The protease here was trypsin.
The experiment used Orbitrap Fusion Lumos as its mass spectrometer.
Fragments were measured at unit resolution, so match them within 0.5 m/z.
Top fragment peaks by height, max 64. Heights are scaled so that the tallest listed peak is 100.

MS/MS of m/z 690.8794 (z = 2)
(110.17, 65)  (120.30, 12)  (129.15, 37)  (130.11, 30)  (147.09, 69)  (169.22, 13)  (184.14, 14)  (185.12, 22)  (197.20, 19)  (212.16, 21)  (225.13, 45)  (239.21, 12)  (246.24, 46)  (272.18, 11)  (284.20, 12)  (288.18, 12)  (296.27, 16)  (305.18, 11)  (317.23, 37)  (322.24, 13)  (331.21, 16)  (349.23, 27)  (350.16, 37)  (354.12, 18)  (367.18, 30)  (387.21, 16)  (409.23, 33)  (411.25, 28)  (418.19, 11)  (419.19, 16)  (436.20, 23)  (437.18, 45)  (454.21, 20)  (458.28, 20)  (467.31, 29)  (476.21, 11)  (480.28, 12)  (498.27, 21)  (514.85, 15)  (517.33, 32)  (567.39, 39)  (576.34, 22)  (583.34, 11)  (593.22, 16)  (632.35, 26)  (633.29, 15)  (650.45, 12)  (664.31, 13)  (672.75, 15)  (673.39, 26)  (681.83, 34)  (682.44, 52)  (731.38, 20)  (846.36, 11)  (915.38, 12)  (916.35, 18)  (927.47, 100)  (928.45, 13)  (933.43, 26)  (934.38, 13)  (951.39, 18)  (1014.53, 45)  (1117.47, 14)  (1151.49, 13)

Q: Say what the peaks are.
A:
  927.47 y9
  147.09 y1
  110.17 immonium H
  246.24 y2
  1014.53 y10
  437.18 b4-NH3
  350.16 b3-NH3
  129.15 y1-H2O
  317.23 y3
  681.83 prec-H2O²⁺
  517.33 y5
  367.18 b3
  349.23 b3-H2O
  933.43 b9-H2O
  632.35 y6 or b6-H2O
  436.20 b4-H2O
  576.34 y11²⁺
  212.16 b2-H2O
  731.38 y7 or b7-H2O
  454.21 b4
  951.39 b9
  1117.47 b11-H2O
  928.45 y9 13C
  1151.49 y11
  650.45 b6
  846.36 b8-H2O

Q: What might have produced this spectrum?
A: QTHSPVVDSIAVK [0.99]

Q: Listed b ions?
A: b3, b4, b6 and b9.

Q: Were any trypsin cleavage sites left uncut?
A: Count: 0.

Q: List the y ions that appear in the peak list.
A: y1, y2, y3, y5, y9, y10 and y11.

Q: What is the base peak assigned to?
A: It is y9 at m/z 927.47: the last 9 residues (PVVDSIAVK), charge 1+.